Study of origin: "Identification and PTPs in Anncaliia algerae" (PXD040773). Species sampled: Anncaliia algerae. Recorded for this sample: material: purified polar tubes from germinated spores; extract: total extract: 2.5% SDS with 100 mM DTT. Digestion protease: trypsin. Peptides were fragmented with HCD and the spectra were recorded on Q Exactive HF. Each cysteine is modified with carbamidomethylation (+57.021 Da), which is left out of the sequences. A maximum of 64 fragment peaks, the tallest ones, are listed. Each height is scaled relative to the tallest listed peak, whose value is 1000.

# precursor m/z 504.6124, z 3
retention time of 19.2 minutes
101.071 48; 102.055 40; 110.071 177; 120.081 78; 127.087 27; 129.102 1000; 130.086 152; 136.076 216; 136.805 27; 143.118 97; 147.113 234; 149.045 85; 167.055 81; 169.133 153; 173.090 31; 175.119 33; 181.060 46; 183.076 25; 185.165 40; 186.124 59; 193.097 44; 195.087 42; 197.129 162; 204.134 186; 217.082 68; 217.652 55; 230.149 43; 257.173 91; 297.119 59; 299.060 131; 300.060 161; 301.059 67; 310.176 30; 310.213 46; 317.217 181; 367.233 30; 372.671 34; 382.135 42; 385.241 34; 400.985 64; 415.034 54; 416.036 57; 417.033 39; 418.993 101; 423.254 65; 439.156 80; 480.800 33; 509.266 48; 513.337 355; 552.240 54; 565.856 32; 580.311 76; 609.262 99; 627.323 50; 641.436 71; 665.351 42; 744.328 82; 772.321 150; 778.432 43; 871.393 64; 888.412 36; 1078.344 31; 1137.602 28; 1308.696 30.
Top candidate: DEHGIGYVKPVLGK, 0.99
PTMs: none
Monoisotopic mass: 1510.8144 Da
Share of listed intensity explained: 61%
Cleavages seen: 11 of 13
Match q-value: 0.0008
Source protein: Small ribosomal subunit protein uS15 N-terminal domain-containing protein (H312_01865, A0A059F083)
Position in protein: 56-69
Taxon: Anncaliia algerae
Peak labels:
ion	m/z
Imm-E	102.055
Imm-H	110.071
y1-H2O	129.102
y1-NH3	130.086
Imm-Y	136.076
y1	147.113
y2-H2O	186.124
y2	204.134
a2	217.082
y5^2	257.173
internal-PVL	310.213
y3	317.217
internal-PVLG	367.233
b3	382.135
y12^3	423.254
b4	439.156
y9^2	480.800
y5	513.337
b5	552.240
b6	609.262
y6	641.436
a7	744.328
b7	772.321
b8	871.393
b12	1308.696